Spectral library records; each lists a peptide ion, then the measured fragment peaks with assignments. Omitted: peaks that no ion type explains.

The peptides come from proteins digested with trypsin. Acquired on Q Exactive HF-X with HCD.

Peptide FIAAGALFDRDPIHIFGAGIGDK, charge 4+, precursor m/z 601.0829
110.0730 33 imm. H
120.0825 88 imm. F
129.1040 8 y1-H2O
130.0879 6 y1-NH3
147.1148 10 y1
157.1358 11 int(IA-CO)
185.1308 10 int(IA)
200.1059 6 int(AAG)
233.1685 100 a2
242.1528 27 int(GAL)
251.1533 6 int(IH)
261.1631 24 b2
271.1441 6 int(AAGA)
319.1640 10 y3
332.2014 7 b3
348.2089 5 int(PIH)
489.2721 6 y5
507.7783 27 y10++
612.8463 18 y12++
617.3343 13 y7
667.0272 8 y19+++
690.7040 12 y20+++
714.3868 48 y21+++
748.4085 6 y14++
764.4031 36 y8
877.4889 21 y9
1014.5480 9 y10
Conf.: 99%

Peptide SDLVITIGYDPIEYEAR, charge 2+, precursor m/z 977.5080
175.1213 7 y1
185.1674 7 int(LV-CO)
187.1466 5 int(IT-CO)
197.1312 3 int(IT-H2O)
213.1629 10 int(LV)
215.1418 8 int(IT)
246.1592 10 y2
288.1591 6 a3
316.1544 92 b3
328.1913 6 int(DLV)
375.2025 5 y3
387.2291 18 a4
397.2117 6 b4-H2O
415.2243 71 b4
500.3167 6 a5
510.2971 6 b5-H2O
528.3101 19 b5
538.2697 11 y4
611.3479 41 b6-H2O
629.3599 14 b6
667.3077 4 y5
724.4347 9 b7-H2O
781.4534 4 b8-H2O
877.4521 83 y7
992.4803 21 y8
1155.5459 22 y9
1212.5688 100 y10
1325.6552 25 y11
1426.7031 46 y12
1539.7904 18 y13
Conf.: 99%